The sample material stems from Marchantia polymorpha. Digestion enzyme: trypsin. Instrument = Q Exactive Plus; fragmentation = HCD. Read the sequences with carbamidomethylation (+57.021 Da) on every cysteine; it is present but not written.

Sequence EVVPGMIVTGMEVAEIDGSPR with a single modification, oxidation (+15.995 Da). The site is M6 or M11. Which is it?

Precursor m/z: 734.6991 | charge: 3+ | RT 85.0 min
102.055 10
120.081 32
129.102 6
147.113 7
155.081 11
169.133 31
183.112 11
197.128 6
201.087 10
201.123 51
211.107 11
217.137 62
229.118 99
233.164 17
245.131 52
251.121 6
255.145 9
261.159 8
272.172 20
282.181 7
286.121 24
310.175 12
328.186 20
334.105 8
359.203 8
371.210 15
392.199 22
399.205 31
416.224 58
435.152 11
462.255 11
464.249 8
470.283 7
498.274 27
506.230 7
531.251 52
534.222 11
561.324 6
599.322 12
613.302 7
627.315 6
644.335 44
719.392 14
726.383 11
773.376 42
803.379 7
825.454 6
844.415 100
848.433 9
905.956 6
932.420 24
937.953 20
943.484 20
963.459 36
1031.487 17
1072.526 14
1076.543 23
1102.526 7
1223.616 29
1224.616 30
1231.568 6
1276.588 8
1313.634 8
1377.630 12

The site is M11, that is, EVVPGMIVTGM[Oxidation]EVAEIDGSPR. Judged by b7 at 726.383, y12 at 1276.588 and y13 at 1377.630, the fit is to M11 and not to M6.

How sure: very high, 99%
Peaks accounted for: 102.055: a1, 155.081: internal PG, 169.133: internal VP-CO, 197.128: internal VP, 201.087: internal AE, 201.123: a2, 211.107: b2-H2O, 217.137: internal MI-CO, 229.118: b2, 245.131: internal MI, 255.145: y2-NH3, 272.172: y2, 286.121: internal PGM, 310.175: b3-H2O, 328.186: b3, 334.105: internal GM[Oxidation]E, 359.203: y3, 399.205: internal PGMI, 416.224: y4, 435.152: internal TGM[Oxidation]E, 464.249: b5-H2O, 498.274: internal PGMIV, 531.251: y5, 599.322: internal PGMIVT, 613.302: b6, 627.315: y6-NH3, 644.335: y6, 726.383: b7, 773.376: y7, 825.454: b8, 844.415: y8, 905.956: y18-CH4SO++, 937.953: y18++, 943.484: y9, 1072.526: y10, 1276.588: y12, 1313.634: y13-CH4SO, 1377.630: y13